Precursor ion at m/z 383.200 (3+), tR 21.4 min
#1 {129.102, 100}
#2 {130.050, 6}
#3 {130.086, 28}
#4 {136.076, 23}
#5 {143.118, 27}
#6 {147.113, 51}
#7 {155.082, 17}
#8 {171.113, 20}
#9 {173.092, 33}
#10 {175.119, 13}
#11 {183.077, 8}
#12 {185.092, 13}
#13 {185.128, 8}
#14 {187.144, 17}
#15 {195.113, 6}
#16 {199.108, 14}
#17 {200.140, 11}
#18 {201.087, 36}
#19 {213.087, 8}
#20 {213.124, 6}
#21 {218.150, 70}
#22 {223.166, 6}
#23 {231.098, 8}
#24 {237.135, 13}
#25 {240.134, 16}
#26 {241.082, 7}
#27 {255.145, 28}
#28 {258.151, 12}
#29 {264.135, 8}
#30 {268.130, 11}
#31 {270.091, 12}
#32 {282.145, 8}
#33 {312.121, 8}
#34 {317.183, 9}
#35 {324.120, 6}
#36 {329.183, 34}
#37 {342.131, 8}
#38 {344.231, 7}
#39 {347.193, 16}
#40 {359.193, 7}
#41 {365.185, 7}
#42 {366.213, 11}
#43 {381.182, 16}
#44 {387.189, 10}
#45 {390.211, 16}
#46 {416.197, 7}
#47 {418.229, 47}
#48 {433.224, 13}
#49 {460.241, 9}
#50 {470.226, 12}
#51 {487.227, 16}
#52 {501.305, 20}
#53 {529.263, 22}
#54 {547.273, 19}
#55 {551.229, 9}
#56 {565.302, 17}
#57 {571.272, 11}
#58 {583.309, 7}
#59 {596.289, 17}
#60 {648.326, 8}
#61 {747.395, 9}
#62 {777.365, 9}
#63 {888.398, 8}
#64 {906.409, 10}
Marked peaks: 147.113 y(1) +K, 218.150 y(2) +A, 347.193 y(3) +E, 418.229 y(4) +A, 547.273 y(5) +E, 648.326 y(6) +T, 777.365 y(7) +E, 906.409 y(8) +E, 129.102 y(1)-H2O, 130.086 y(1)-NH3, 200.140 y(2)-H2O, 329.183 y(3)-H2O, 529.263 y(5)-H2O, 888.398 y(8)-H2O, 583.309 b(5)-H2O, 387.189 int. KEE
Proposed peptide: IKEETEAEAK
Est. probability: 99%
Modifications: none; Calculated monoisotopic mass: 1146.5768 Da; Share of listed intensity explained: 42%; Cleavages seen: 8 of 9; Measured neutral mass: 1146.578 Da

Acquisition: Recorded for this sample: organism: Cuerna striata; material: spermatostyles (pooled from several males); extract: SDS-PAGE gel slice, in-gel tryptic digest; fraction: gel slice 2. Digestion protease: trypsin. The spectra were recorded on Orbitrap Fusion Lumos.